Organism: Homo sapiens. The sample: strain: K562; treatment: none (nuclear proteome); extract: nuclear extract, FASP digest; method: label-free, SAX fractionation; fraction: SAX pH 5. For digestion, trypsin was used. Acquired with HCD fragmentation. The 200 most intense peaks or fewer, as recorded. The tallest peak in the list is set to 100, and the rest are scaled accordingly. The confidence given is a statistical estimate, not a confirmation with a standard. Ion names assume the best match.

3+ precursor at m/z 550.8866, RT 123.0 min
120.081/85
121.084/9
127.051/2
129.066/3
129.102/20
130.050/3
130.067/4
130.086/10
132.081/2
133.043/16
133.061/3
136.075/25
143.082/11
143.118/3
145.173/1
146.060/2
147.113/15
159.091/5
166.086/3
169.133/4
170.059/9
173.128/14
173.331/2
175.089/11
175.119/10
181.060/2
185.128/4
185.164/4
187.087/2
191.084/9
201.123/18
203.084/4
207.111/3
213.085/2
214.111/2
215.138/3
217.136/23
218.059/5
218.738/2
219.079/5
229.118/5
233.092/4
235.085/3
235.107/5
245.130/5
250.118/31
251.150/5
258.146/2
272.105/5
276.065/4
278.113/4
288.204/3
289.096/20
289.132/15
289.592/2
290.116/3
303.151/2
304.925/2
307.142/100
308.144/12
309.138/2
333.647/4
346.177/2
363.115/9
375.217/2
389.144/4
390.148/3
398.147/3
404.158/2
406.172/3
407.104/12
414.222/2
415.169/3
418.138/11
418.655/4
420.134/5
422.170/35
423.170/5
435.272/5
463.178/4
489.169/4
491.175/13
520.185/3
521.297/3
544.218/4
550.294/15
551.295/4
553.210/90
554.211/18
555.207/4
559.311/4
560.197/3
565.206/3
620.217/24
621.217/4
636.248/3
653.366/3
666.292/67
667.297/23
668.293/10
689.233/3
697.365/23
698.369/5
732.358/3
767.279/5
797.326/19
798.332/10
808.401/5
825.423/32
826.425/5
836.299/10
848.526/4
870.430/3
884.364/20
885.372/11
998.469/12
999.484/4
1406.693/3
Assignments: 120.08 -> F immonium | 121.08 -> F immonium isotope | 129.07 -> int. GA | 129.10 -> y1-H2O | 130.09 -> y1-NH3 | 133.04 -> C(cam) immonium | 147.11 -> y1 | 175.09 -> a2 | 191.08 -> int. SM-CO | 203.08 -> b2 | 207.11 -> int. FS-CO | 217.14 -> int. MI-CO | 218.06 -> int. C[Carbamidomethyl]G | 219.08 -> int. SM | 235.11 -> int. FS | 245.13 -> int. MI | 276.07 -> int. DC[Carbamidomethyl] | 289.10 -> int. AC[Carbamidomethyl]G | 289.13 -> y2-H2O | 290.12 -> y2-NH3 | 307.14 -> y2 | 308.14 -> y2 isotope | 333.65 -> y5^2+ | 363.12 -> b3 | 404.16 -> y3-H2O | 407.10 -> int. MDC[Carbamidomethyl] | 418.14 -> int. C[Carbamidomethyl]GAE | 420.13 -> b4 | 422.17 -> y3 | 423.17 -> y3 isotope | 463.18 -> a5 | 491.18 -> b5 | 520.19 -> int. IMDC[Carbamidomethyl] | 553.21 -> y4 | 554.21 -> y4 isotope | 620.22 -> b6 | 621.22 -> b6 isotope | 636.25 -> y11-NH3^2+ | 666.29 -> y5 | 667.30 -> y5 isotope | 767.28 -> b7 | 797.33 -> y6 | 798.33 -> y6 isotope | 836.30 -> b8-H2O | 884.36 -> y7 | 885.37 -> y7 isotope
Possible peptides:
#1 MAC[Carbamidomethyl]GAEFSMIMDC[Carbamidomethyl]K (99%)
Elemental formula: C66H107N17O22S5 | Explained intensity: 66% | Bond coverage: 12 of 13 | Protein's organism: Homo sapiens | Precursor neutral mass: 1649.638 Da